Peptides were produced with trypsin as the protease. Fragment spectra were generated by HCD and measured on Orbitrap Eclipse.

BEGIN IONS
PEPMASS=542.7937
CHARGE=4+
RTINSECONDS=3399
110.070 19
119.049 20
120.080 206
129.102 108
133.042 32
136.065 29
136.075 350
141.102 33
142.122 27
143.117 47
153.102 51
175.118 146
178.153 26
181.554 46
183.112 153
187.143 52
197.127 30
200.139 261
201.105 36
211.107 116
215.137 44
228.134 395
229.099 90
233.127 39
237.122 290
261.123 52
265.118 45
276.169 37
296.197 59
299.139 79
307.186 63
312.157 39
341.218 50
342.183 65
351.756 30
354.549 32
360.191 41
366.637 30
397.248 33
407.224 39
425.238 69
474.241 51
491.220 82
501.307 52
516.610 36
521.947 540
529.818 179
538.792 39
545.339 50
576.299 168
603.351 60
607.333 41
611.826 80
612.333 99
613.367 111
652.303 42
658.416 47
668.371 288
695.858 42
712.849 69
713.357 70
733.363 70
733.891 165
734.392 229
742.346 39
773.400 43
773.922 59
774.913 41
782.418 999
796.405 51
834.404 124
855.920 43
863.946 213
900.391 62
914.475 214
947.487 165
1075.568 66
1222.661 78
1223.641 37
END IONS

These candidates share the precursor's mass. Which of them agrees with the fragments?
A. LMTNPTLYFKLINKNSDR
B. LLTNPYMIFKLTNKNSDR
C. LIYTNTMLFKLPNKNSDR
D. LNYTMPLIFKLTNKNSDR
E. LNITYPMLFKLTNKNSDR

E, peptide LNITYPMLFKLTNKNSDR. Matches (b and y ions) = 3 for A, 13 for B, 5 for C, 11 for D and 16 for E.

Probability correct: 99%
Marked peaks:
m/z 175.12: y1
m/z 491.22: y4
m/z 733.36: y6
m/z 834.40: y7
m/z 947.49: y8
m/z 1222.66: y10
m/z 611.83: y10^2+
m/z 668.37: y11^2+
m/z 733.89: y12^2+
m/z 782.42: y13^2+
m/z 521.95: y13^3+
m/z 863.95: y14^2+
m/z 576.30: y14^3+
m/z 914.48: y15^2+
m/z 228.13: b2
m/z 341.22: b3
m/z 211.11: b2-NH3
m/z 425.24: b4-NH3
m/z 200.14: a2
m/z 187.14: int IT-CO
m/z 197.13: int IT-H2O
m/z 201.11: int PM-CO
m/z 215.14: int IT
m/z 229.10: int PM
m/z 233.13: int YP-CO
m/z 237.12: int TY-CO
m/z 261.12: int YP
m/z 265.12: int TY
m/z 276.17: int FK
m/z 342.18: int PML
m/z 120.08: imm F
m/z 136.08: imm Y
m/z 612.33: y10^2+ iso1
m/z 734.39: y12^2+ iso1